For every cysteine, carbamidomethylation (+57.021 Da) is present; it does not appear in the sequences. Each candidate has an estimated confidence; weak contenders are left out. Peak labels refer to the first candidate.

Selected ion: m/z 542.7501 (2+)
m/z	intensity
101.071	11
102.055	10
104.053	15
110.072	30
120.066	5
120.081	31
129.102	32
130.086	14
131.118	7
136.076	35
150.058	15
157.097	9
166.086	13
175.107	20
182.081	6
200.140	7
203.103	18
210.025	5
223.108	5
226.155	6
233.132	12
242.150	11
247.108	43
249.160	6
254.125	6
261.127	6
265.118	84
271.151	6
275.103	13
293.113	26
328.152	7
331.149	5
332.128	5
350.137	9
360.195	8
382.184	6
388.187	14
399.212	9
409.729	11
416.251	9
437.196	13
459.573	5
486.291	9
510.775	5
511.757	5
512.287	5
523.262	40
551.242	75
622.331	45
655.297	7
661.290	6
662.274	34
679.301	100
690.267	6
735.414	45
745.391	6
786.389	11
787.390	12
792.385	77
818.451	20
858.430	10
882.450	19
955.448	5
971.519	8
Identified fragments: 150.058 (y(1)); 437.196 (y(3)); 551.242 (y(4)); 679.301 (y(5)); 792.385 (y(6)); 955.448 (y(7)); 293.113 (b(2)); 662.274 (y(5)-17); 275.103 (b(2)-18); 388.187 (b(3)-18); 786.389 (b(6)-18); 102.055 (a(1)); 265.118 (a(2)); 242.150 (internal LQ); 271.151 (internal NR); 399.212 (internal QNR); 101.071 (immonium Q); 104.053 (immonium M); 136.076 (immonium Y)
Top candidate: EYLQNRMM
Match confidence: 0.99
Formula: C45H73N13O14S2 | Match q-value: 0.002 | Protein match: Nucleolar protein 58 (NOP58, Q9Y2X3) | Neutral mass: 1083.486 Da | Order not shown by the fragments: R6-M7

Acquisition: Taxon: Homo sapiens. The sample: material: prefrontal cortex, sarkosyl-insoluble filament extract; clinical group: FTLD-TDP type C; extract: sarkosyl-insoluble, chymotrypsin digest; fraction: 2. Peptides were generated by digestion with chymotrypsin. Spectra were recorded on Q Exactive Plus using HCD fragmentation.